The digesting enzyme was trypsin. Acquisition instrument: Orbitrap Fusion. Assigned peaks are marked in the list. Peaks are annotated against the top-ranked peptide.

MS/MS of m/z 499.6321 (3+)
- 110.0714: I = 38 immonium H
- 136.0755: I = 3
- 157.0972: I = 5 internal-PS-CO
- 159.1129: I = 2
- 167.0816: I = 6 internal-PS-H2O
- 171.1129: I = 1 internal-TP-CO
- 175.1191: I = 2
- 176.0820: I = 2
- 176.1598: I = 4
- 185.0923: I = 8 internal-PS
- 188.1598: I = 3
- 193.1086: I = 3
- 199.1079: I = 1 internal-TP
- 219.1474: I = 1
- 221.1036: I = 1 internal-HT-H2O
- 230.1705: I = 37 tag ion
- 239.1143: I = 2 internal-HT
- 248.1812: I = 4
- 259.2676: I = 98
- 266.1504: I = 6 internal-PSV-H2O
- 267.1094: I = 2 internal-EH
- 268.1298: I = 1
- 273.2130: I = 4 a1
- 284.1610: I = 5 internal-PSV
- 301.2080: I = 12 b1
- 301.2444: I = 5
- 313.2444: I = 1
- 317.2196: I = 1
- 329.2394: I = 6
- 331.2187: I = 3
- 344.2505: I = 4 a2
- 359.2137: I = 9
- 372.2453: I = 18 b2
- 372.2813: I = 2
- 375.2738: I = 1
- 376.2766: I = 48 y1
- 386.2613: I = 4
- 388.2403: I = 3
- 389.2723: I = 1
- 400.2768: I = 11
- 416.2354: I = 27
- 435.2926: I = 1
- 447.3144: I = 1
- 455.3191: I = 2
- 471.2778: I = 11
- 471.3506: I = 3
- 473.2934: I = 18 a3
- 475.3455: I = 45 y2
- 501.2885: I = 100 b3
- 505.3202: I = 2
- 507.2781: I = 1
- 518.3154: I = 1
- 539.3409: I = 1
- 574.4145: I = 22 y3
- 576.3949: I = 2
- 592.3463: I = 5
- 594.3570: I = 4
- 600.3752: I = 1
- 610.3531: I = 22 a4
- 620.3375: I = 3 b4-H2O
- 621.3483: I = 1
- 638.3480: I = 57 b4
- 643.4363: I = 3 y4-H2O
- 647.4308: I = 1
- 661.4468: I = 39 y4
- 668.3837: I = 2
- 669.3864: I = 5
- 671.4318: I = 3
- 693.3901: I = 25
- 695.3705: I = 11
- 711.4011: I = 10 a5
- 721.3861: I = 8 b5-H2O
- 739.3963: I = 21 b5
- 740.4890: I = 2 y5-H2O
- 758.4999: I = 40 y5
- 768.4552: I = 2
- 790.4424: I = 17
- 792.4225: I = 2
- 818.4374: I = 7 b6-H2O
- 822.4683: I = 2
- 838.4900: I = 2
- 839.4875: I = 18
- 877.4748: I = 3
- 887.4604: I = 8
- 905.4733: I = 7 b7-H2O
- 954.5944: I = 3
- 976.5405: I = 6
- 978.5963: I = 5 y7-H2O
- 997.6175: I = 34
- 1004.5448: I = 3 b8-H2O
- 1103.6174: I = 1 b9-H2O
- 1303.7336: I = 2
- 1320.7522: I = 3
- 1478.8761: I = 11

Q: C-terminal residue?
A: Lysine, K.

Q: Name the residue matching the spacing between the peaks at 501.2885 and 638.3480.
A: A gap of 137.0595 fits histidine (H), residue mass 137.0589.

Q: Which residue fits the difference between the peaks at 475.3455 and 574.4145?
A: A gap of 99.0690 fits valine (V), residue mass 99.0684.

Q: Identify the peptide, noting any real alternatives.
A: (+229.16)-AAEHTPSVVK(+229.16)
Confidence: 0.99
Next best: none